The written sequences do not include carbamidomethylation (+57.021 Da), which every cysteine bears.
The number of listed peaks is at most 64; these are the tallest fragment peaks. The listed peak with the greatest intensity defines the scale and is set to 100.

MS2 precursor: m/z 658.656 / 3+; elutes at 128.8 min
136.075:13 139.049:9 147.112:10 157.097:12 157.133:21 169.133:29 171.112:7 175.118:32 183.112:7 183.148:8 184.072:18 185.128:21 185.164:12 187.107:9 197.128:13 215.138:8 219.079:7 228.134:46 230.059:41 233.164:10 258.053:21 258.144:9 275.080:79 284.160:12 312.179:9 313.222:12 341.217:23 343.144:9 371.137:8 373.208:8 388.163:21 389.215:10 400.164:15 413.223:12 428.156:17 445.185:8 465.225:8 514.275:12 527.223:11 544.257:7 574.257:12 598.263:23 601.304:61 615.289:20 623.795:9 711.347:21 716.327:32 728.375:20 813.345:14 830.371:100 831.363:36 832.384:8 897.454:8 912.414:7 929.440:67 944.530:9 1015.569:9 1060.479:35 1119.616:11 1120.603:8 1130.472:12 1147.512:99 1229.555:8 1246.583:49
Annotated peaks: 175.118 y1 +R | 312.179 y2 +H | 413.223 y3 +T | 514.275 y4 +T | 601.304 y5 +S | 716.327 y6 +N[Deamidated] | 830.371 y7 +N | 929.440 y8 +V | 465.225 y8(2+) | 1060.479 y9 +M | 1147.512 y10 +S | 574.257 y10(2+) | 1246.583 y11 +V | 623.795 y11(2+) | 275.080 b2 +CN | 388.163 b3 +L | 445.185 b4 +G | 544.257 b5 +V | 615.289 b6 +A | 728.375 b7 +I | 813.345 y7-NH3 | 912.414 y8-NH3 | 1130.472 y10-NH3 | 1229.555 y11-NH3 | 258.053 b2-NH3 | 371.137 b3-NH3 | 428.156 b4-NH3 | 527.223 b5-NH3 | 598.263 b6-NH3 | 711.347 b7-NH3 | 897.454 b9-NH3 | 157.097 internal GV | 157.133 internal AI-CO | 171.112 internal LG | 185.128 internal AI | 187.107 internal VS | 219.079 internal SM | 228.134 internal NL | 341.217 internal LGVA
Potential peptides:
1. CNLGVAIVSMVNN[Deamidated]STTHR	high, 99%
Mods: deamidation on N13
Elemental formula: C80H136N26O28S2
Monoisotopic mass: 1972.9459 Da
Cleavages seen: 16 of 17
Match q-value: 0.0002
Protein: Vesicular glutamate transporter 1 (Slc17a7, Q3TXX4)
Taxon: Mus musculus
Precursor neutral mass: 1972.946 Da

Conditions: The sample was obtained from Mus musculus. Conditions of this sample: genotype: wild type. Peptides were produced with trypsin as the protease. Acquired on Q Exactive Plus with HCD.